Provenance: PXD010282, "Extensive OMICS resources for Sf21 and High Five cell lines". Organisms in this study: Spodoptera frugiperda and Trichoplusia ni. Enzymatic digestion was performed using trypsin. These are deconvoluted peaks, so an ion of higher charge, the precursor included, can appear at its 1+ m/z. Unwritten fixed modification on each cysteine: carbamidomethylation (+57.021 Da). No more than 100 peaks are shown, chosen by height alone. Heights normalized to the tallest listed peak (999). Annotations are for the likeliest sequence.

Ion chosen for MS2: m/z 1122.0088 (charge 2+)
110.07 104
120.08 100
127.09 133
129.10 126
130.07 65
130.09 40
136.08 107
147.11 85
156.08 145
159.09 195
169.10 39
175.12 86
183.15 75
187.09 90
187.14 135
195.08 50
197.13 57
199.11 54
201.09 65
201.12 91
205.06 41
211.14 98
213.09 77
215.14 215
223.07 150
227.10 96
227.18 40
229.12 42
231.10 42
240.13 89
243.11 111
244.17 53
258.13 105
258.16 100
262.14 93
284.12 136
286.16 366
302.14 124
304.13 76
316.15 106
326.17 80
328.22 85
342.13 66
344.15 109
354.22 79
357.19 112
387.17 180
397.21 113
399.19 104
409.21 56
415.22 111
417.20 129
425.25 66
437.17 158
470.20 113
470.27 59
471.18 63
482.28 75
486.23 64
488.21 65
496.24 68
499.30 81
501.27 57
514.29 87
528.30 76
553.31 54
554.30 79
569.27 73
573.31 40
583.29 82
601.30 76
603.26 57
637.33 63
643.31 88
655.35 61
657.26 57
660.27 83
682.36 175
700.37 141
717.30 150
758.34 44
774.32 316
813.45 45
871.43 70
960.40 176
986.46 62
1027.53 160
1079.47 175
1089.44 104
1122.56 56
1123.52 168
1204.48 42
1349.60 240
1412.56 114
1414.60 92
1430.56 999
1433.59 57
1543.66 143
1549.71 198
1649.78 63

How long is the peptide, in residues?
The peptide is 20 residues long.

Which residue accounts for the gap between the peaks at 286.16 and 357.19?
It works out to 71.03, which fits alanine (A) (residue mass 71.04).

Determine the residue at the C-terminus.
H, histidine.

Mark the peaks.
y1 +H = 156.08, y2 +S = 243.11, y3 +T = 344.15, y5 +CV = 603.26, y6 +G = 660.27, y7 +G = 717.30, y8 +G = 774.32, y9 +W = 960.40, y10 +E = 1089.44, y11 +D = 1204.48, y13 +PE = 1430.56, y14 +L = 1543.66, b2 +VW = 286.16, b3 +A = 357.19, b4 +E = 486.23, b6 +TL = 700.37, b7 +L = 813.45, y13-18 = 1412.56, b5-18 = 569.27, b6-18 = 682.36, a2 = 258.16, internal-AET-18 = 284.12, internal-AET = 302.14, internal-TLL = 328.22, internal-PED = 342.13, internal-WAE = 387.17, internal-AETL = 415.22, internal-WAET = 488.21, imm. H = 110.07, imm. W = 159.09

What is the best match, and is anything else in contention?
VWAETLLPEDEWGGGCVTSH
Reliability: 0.99
Close rivals: none in contention

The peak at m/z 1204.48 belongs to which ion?
m/z 1204.48 is due to y11, that is, the last 11 residues (DEWGGGCVTSH), charge 1+.